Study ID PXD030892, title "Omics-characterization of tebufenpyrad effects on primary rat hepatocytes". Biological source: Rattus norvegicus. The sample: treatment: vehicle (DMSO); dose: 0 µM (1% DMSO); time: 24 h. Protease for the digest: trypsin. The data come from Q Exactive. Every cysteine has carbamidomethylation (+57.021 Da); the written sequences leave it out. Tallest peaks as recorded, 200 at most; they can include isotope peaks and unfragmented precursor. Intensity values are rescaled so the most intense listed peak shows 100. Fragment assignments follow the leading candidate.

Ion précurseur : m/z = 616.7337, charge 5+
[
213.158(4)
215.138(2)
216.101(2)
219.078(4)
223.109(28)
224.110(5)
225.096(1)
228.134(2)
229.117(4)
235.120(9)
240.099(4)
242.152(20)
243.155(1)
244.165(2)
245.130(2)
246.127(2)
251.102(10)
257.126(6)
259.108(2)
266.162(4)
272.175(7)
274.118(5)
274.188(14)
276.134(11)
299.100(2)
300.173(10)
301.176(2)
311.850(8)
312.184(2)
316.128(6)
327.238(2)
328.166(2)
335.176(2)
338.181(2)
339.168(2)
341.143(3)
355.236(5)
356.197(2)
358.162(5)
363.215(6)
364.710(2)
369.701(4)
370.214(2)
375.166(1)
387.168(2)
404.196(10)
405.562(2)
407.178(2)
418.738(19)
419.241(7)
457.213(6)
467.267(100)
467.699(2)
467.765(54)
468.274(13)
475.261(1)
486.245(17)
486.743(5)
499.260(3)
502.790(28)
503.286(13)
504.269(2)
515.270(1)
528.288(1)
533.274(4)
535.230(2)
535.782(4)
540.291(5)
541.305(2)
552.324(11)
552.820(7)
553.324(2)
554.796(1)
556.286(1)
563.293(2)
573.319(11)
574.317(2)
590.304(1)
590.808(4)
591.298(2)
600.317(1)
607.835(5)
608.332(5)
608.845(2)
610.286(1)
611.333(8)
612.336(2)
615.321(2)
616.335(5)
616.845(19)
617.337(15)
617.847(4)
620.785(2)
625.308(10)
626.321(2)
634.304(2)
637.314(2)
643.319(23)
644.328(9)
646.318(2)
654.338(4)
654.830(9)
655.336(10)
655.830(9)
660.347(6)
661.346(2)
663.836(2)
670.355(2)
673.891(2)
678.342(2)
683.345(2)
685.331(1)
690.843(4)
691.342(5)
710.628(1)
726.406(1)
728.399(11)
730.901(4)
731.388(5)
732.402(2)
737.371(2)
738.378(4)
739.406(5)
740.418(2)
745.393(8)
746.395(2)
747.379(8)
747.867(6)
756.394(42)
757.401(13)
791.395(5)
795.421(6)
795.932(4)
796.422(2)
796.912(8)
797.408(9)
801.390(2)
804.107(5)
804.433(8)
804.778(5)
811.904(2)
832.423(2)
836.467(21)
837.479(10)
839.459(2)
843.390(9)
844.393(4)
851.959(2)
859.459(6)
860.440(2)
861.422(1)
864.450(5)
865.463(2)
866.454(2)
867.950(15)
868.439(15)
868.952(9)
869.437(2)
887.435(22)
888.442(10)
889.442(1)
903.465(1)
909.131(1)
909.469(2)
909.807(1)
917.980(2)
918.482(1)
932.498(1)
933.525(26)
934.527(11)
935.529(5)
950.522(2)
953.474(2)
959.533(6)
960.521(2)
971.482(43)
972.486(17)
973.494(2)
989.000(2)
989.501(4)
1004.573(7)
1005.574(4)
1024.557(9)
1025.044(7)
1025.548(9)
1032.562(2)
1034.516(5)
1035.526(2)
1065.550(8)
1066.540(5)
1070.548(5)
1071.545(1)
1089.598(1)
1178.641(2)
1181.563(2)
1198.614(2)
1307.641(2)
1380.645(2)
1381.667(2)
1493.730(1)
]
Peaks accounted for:
274.188: y2 +VR
540.291: y4 +HE
611.333: y5 +A
739.406: y6 +K
370.214: y6++
836.467: y7 +P
418.738: y7++
933.525: y8 +P
467.267: y8++
311.850: y8+++
1004.573: y9 +A
502.790: y9++
552.324: y10++ +V
730.901: y13++ +DIE
795.421: y14++ +E
851.959: y15++ +I
1024.557: y18++ +PFT
804.107: y21+++ +PHK
909.131: y23+++ +WE
242.152: b3 +AAV
355.236: b4 +L
541.305: b5 +W
670.355: b6 +E
1032.562: b9 +PHK
867.950: b15++
989.000: b17++ +IE
607.835: y11-H2O++
608.332: y11-NH3++
1065.550: b19-NH3++
327.238: a4
358.162: int. IED
363.215: int. PHK
563.293: int. PKAHE
660.347: int. PPKAHE
243.155: b3 isotope
312.184: y8+++ isotope
419.241: y7++ isotope
467.765: y8++ isotope
612.336: y5 isotope
661.346: int. PPKAHE isotope
909.469: y23+++ isotope
909.807: y23+++ 2nd isotope
934.527: y8 isotope
935.529: y8 2nd isotope
989.501: b17++ isotope
1005.574: y9 isotope
Plausible peptides:
#1 AAVLWEPHKPFTIEDIEVAPPKAHEVR, probability 99%
Mods: none; Matched intensity: 36%; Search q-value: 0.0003; Precursor neutral mass: 3078.632 Da; Residues whose order the peaks leave open: A1-V3, P7-K9, P10-T12, I16-E17, H24-E25, V26-R27